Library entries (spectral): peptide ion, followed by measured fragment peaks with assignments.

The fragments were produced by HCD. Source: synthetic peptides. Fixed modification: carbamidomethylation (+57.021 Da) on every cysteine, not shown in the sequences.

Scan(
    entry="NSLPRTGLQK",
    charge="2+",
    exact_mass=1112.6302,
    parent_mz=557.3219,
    ions=[(129.102,12,"y1-18"),(130.086,6,"y1-17"),(147.113,24,"y1"),(157.061,2),(174.087,7,"a2"),(184.071,3,"b2-18"),(202.082,29,"b2"),(240.134,2),(257.160,4,"y2-18"),(258.145,8,"y2-17"),(269.161,3),(275.171,7,"y2"),(287.171,5,"a3"),(294.156,2),(297.156,18,"b3-18"),(298.140,3,"b3-17"),(315.166,32,"b3"),(388.256,2,"y3"),(391.729,2,"y7-17^2+"),(400.242,16,"y7^2+"),(419.257,3),(428.753,4),(441.738,3),(456.784,25,"y8^2+"),(460.255,2),(470.272,2),(475.264,3,"b9-18^2+"),(484.269,6,"b9^2+"),(488.234,1),(491.793,1),(500.301,15,"y9^2+"),(505.293,9),(525.296,15),(526.789,1),(535.312,2),(539.312,2),(539.802,6),(540.305,7),(542.340,2),(546.325,4,"y5"),(547.754,4),(548.318,32,"prec-18^2+"),(548.810,90,"prec-17^2+"),(568.323,3,"b5"),(625.381,2),(653.374,9,"int. PRTGLQ"),(669.365,2,"b6"),(671.385,2),(726.389,2,"b7"),(781.472,6,"y7-18"),(782.452,12,"y7-17"),(799.478,100,"y7"),(811.478,2,"a8"),(819.476,1),(821.473,2),(822.450,2,"b8-17"),(839.472,22,"b8"),(895.545,2),(912.562,12,"y8"),(939.542,2,"a9"),(967.532,34,"b9"),(975.568,1),(985.540,6),(999.598,2,"y9")]
)
Assignment confidence: near certain, 99%

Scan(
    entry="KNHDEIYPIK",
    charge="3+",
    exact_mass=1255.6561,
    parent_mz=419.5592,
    ions=[(129.102,8,"y1-18"),(130.086,6,"y1-17"),(136.076,11,"Imm-Y"),(147.113,14,"y1"),(179.129,2,"y3^2+"),(183.149,3,"int. PI-28"),(190.606,1,"b3^2+"),(203.613,1),(211.144,2,"int. PI"),(239.606,7,"b4-17^2+"),(245.077,2,"int. DE"),(248.119,7,"b4^2+"),(260.197,2,"y2"),(260.660,4,"y4^2+"),(261.158,1),(290.129,1),(298.643,2),(304.127,7,"b5-17^2+"),(312.640,9,"b5^2+"),(317.202,1,"y5^2+"),(337.667,1),(346.672,5),(355.185,10),(357.250,23,"y3"),(360.670,4,"b6-17^2+"),(369.183,11,"b6^2+"),(374.207,1,"int. IYP"),(380.204,3,"b3"),(403.711,1),(407.880,5),(413.557,8,"prec-18^3+"),(413.884,100,"prec-17^3+"),(417.709,4),(428.204,3),(436.717,5),(442.202,5,"b7-17^2+"),(450.714,15,"b7^2+"),(478.204,2,"b4-17"),(485.244,4),(488.793,1),(490.729,3,"b8-17^2+"),(495.231,3,"b4"),(499.241,15,"b8^2+"),(520.313,23,"y4"),(541.783,2),(555.784,3,"b9^2+"),(556.281,3,"b9^2+ 13C"),(564.788,7,"y9^2+"),(607.246,7,"b5-17"),(624.274,5,"b5"),(633.396,8,"y5"),(720.332,6,"b6-17"),(737.359,4,"b6"),(762.440,5,"y6"),(834.416,2),(877.460,1,"y7"),(883.396,4,"b7-17"),(900.420,4,"b7")]
)
Assignment confidence: near certain, 99%

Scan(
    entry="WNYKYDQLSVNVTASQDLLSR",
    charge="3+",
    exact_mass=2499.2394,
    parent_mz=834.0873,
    ions=[(101.071,9,"Imm-Q"),(110.071,14),(115.086,8),(120.081,22),(129.102,40),(130.085,8),(132.081,7),(136.076,42,"Imm-Y"),(145.097,8,"int. TA-28"),(158.092,8,"y1-17"),(159.092,57,"Imm-W"),(159.112,18,"int. SV-28"),(169.097,10,"int. SV-18"),(170.060,16),(173.092,9,"int. TA"),(175.119,54,"y1"),(183.148,9),(186.124,20,"int. VN-28"),(187.107,16,"int. SV"),(197.128,8),(199.181,21,"int. LL-28"),(201.123,16,"int. LS"),(214.097,14),(214.119,20,"int. VN"),(216.098,11,"int. SQ"),(226.119,14),(227.175,17,"int. LL"),(229.118,11,"int. DL"),(244.093,20,"int. DQ"),(245.126,14,"y2-17"),(259.074,8),(262.152,19,"y2"),(279.097,8,"int. YD"),(283.142,8),(284.102,29,"b2-17"),(292.167,12,"int. YK"),(301.125,33),(312.155,8),(331.125,23,"int. SQD"),(357.176,8,"int. DQL"),(372.163,8),(375.236,15,"y3"),(402.159,10),(444.209,11,"int. DQLS"),(464.194,8,"b3"),(488.320,79,"y4"),(503.214,8),(535.250,9,"int. KYDQ"),(575.267,9,"b4-17"),(603.351,19,"y5"),(714.377,9,"y6-17"),(731.402,14,"y6"),(818.438,52,"y7"),(870.380,11,"b6"),(889.474,59,"y8"),(946.500,11),(972.511,10,"y9-18"),(990.523,100,"y9"),(998.435,8,"b7"),(1006.579,12),(1089.589,26,"y10"),(1186.606,10,"y11-17"),(1203.636,30,"y11"),(1315.712,9)]
)
Assignment confidence: near certain, 99%

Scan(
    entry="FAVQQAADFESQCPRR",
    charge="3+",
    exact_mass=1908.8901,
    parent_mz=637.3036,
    ions=[(120.081,28,"Imm-F"),(129.102,19),(136.076,8),(143.118,8,"int. AV-28"),(147.113,8),(171.113,7,"int. AV"),(175.119,6,"y1"),(191.118,24,"a2"),(199.180,9),(200.139,4,"int. VQ-28"),(201.124,6),(213.160,4),(219.113,53,"b2"),(227.176,6),(228.134,17,"int. VQ"),(273.159,6),(299.171,4,"int. AVQ"),(318.181,13,"b3"),(335.207,3),(402.201,6,"y6^2+"),(446.238,7,"b4"),(466.722,5,"y7^2+"),(522.930,4),(525.576,17),(531.581,7,"y13^3+"),(540.256,31,"y8^2+"),(550.586,4),(550.922,4),(551.775,6),(558.926,7),(561.308,4),(564.602,12,"y14^3+"),(575.298,4),(580.638,4),(597.770,13,"y9^2+"),(628.360,7),(628.802,4),(630.662,6),(631.619,6),(633.287,36,"y10^2+"),(668.807,71,"y11^2+"),(720.895,7),(723.832,11,"y12-18^2+"),(724.323,30,"y12-17^2+"),(732.836,92,"y12^2+"),(739.895,5),(775.417,10),(778.401,4),(779.335,5),(783.893,5),(785.328,4),(787.860,11,"y13-18^2+"),(788.353,50,"y13-17^2+"),(796.865,100,"y13^2+"),(828.880,5),(829.385,6),(841.467,16),(846.400,72,"y14^2+"),(870.450,8),(873.405,4,"y15-17^2+"),(881.918,22,"y15^2+"),(919.453,7),(939.477,4),(1102.541,5)]
)
Assignment confidence: near certain, 99%